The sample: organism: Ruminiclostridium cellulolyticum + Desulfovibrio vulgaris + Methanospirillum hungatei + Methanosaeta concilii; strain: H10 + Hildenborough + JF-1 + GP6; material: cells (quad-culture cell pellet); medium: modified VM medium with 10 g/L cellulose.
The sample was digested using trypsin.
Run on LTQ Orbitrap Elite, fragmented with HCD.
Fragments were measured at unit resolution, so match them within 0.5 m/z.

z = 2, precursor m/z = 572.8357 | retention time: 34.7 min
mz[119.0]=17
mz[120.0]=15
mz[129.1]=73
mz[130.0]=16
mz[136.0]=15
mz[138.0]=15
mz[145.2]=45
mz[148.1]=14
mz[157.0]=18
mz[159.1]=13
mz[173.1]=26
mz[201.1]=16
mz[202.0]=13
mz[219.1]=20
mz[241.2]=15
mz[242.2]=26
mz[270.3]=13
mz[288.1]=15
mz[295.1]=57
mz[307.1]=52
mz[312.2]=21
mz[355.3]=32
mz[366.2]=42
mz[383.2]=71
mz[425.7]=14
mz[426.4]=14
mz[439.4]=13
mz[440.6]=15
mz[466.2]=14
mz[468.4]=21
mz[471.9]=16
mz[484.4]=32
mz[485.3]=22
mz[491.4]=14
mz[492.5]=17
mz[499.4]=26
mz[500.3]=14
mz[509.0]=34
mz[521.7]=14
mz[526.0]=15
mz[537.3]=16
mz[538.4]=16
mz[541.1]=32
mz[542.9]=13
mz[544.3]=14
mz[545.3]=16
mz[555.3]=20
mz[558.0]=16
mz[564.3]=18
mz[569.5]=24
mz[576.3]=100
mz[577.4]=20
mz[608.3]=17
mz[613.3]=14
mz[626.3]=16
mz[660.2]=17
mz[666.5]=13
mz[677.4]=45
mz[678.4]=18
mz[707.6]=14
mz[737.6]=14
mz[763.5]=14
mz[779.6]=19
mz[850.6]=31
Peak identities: 148.1 = y1, 295.1 = y2, 366.2 = y3, 576.3 = y5, 677.4 = y6, 242.2 = b2, 355.3 = b3, 468.4 = b4, 569.5 = b5, 666.5 = b6, 779.6 = b7, 850.6 = b8, 577.4 = y5 isotope, 678.4 = y6 isotope
Leading candidate: IKLITPIAM[Oxidation]E - firm, 99%
Modified residues: oxidation on M9
Molecular formula: C52H93N11O15S
Monoisotopic mass: 1143.6573 Da
Share of listed intensity explained: 31%
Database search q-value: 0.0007
Organism: Ruminiclostridium cellulolyticum